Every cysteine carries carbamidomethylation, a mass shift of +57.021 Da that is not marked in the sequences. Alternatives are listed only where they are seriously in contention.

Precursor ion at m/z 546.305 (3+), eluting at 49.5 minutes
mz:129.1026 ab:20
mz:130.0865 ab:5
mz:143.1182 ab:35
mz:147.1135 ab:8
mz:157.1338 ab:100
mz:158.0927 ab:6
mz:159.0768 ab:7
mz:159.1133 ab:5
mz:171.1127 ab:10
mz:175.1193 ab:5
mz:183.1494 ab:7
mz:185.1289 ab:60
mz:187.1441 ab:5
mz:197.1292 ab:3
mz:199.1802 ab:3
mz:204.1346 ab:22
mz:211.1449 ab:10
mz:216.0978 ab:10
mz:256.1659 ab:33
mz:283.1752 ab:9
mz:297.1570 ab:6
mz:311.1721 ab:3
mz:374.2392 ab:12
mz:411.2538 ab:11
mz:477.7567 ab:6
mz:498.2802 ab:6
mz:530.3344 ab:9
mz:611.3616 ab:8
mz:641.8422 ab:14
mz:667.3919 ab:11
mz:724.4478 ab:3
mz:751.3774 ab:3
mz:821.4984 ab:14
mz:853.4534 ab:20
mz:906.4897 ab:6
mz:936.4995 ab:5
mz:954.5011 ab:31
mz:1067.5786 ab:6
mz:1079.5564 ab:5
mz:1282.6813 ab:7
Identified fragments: 147.1135 y1 +K; 204.1346 y2 +G; 159.1133 y3++ +I; 374.2392 y4 +G; 530.3344 y6 +GV; 667.3919 y7 +H; 853.4534 y9 +GE; 954.5011 y10 +T; 477.7567 y10++; 1067.5786 y11 +I; 1282.6813 y14 +GGT; 641.8422 y14++; 185.1289 b2 +AI; 256.1659 b3 +A; 129.1026 y1-H2O; 130.0865 y1-NH3; 936.4995 y10-H2O; 157.1338 a2; 143.1182 internal-AV-CO; 159.0768 internal-GT; 171.1127 internal-AV; 216.0978 internal-GGT
Rank 1: AIAVGGTITGEHGVGIGK 0.99
Modified residues: none | Formula: C71H121N21O23 | Monoisotopic mass: 1635.8944 Da | Explained intensity: 79% | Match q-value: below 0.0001 | Protein's organism: Paracoccus denitrificans | Neutral mass: 1635.893 Da | Residues whose order the peaks leave open: A1-I2, G5-T7, G10-E11, G13-V14

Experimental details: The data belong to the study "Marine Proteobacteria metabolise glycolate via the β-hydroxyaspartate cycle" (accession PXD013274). The biological source of the sample is Paracoccus denitrificans PD1222. Recorded for this sample: strain: PD1222; material: cells; time: mid-exponential phase; extract: SDS lysate, tryptic peptides (SP3). The enzyme used for digestion was trypsin. The mass spectrometer used for acquisition was Q Exactive.